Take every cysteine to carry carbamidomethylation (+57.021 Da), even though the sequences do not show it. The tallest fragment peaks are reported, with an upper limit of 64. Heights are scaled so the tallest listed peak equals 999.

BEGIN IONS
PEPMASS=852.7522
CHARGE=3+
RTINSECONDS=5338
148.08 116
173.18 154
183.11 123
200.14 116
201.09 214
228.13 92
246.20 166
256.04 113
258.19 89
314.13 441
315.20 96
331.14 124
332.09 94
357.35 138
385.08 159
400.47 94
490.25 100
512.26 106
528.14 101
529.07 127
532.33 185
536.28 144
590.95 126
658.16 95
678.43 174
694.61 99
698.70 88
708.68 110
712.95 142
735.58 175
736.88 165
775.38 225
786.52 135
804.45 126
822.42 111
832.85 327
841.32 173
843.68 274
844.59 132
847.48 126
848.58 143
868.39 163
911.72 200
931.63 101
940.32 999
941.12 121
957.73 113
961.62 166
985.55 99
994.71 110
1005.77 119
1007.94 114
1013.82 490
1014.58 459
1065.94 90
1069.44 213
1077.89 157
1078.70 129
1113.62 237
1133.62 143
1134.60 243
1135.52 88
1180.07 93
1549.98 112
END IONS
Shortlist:
- EAMAQFGSADSGASLGDILGAAFNKK (99%)
Modified residues: none
Formula: C110H174N30O38S
Monoisotopic mass: 2555.2326 Da
Intensity explained: 44%
Bonds covered: 12 of 25
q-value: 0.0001
Residues whose order the peaks leave open: E1-A2, M3-A4, F6-S8, S11-L15, G16-D17, F23-K26
Ions assigned:
y20²⁺ or b20²⁺ 940.32
y21²⁺ 1013.82
b3-H2O 314.13
y17²⁺ 832.85
y16²⁺ 775.38
b2 201.09
y19²⁺ or b19²⁺ 911.72
y7 735.58
y6 678.43
y9 961.62
y18²⁺ 868.39
b4-H2O 385.08
y22²⁺ 1077.89
a2 173.18
y4 536.28
y8 848.58
y11 1133.62
b2-H2O 183.11
b8 822.42
y2-NH3 258.19

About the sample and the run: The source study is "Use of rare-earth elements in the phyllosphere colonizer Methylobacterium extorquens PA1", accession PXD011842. Origin (species): Methylorubrum extorquens PA1. Conditions of this sample: strain: PA1; material: bacterial cells. The sample was digested using trypsin. Setup: Orbitrap Fusion, HCD. Fragments were measured at unit resolution, so match them within 0.5 m/z.